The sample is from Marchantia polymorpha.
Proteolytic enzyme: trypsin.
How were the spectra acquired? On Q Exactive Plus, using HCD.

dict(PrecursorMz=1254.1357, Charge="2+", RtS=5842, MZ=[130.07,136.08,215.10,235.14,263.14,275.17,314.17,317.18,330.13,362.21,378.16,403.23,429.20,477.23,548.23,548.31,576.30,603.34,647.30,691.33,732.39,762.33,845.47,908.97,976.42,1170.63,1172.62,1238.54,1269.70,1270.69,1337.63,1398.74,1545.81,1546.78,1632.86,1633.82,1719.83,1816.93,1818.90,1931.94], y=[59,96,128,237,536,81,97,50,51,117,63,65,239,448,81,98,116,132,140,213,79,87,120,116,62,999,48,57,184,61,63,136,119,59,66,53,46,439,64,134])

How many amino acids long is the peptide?
23 residues.

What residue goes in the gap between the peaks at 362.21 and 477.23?
They sit 115.02 apart, and that matches aspartate (D) (residue mass 115.03).

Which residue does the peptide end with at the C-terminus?
Lysine (K).

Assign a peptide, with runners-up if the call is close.
* YVVDVDPSSFEVPEVLESLQGAK (0.99)

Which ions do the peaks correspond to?
136.08 is immonium Y, 215.10 is VD internal, 235.14 is a2, 263.14 is b2, 275.17 is y3, 314.17 is VVD internal, 330.13 is DVD internal, 362.21 is b3, 403.23 is y4, 429.20 is VDVD internal, 477.23 is b4, 548.23 is PSSFE internal, 548.31 is a5, 576.30 is b5, 603.34 is y6, 647.30 is PSSFEV internal, 691.33 is b6, 732.39 is y7, 845.47 is y8, 908.97 is y17(2+), 1170.63 is y11, 1269.70 is y12, 1337.63 is b12, 1398.74 is y13, 1545.81 is y14, 1632.86 is y15, 1816.93 is y17, 1931.94 is y18

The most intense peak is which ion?
The m/z 1170.63 peak is y11, meaning the last 11 residues (PEVLESLQGAK), charge 1+.

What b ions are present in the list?
b2, b3, b4, b5, b6 and b12.

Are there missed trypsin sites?
None were missed.